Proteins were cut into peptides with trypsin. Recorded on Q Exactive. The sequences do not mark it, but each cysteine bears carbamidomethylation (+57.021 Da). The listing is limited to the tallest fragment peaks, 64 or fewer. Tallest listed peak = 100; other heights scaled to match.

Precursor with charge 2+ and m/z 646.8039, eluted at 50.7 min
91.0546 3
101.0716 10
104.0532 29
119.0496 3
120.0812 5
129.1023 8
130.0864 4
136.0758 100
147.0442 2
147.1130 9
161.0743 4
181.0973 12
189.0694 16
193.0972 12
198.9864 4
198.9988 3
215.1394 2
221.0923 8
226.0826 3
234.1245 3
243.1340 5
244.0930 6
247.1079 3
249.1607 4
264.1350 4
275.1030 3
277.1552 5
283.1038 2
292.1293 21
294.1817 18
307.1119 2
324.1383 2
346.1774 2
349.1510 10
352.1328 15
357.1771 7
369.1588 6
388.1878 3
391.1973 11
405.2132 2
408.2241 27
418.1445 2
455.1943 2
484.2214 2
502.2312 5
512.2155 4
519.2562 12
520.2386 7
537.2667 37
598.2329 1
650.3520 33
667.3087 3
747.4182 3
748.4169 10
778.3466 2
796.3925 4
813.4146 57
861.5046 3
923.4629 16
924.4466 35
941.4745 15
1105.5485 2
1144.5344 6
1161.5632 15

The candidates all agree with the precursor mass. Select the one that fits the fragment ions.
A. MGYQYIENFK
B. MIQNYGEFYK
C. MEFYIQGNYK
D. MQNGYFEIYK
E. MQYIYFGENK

Option A.

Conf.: high, 99%
Peak identities: 101.0716: Q immonium | 104.0532: M immonium | 120.0812: F immonium | 129.1023: y1-H2O+ | 130.0864: y1-NH3+ | 136.0758: Y immonium | 147.1130: y1+ | 161.0743: a2+ | 189.0694: b2+ | 193.0972: int. GY-CO | 215.1394: int. IE-CO | 221.0923: int. GY | 226.0826: int. EN-H2O | 243.1340: int. IE | 244.0930: int. EN | 264.1350: int. YQ-CO | 277.1552: y2-NH3+ | 292.1293: int. YQ | 294.1817: y2+ | 324.1383: a3+ | 349.1510: int. GYQ | 352.1328: b3+ | 357.1771: int. IEN | 391.1973: y3-NH3+ | 405.2132: int. QYI | 408.2241: y3+ | 455.1943: int. YQY | 512.2155: int. GYQY | 519.2562: y4-H2O+ | 520.2386: y4-NH3+ | 537.2667: y4+ | 650.3520: y5+ | 796.3925: y6-NH3+ | 813.4146: y6+ | 923.4629: y7-H2O+ | 924.4466: y7-NH3+ | 941.4745: y7+ | 1144.5344: y9-NH3+ | 1161.5632: y9+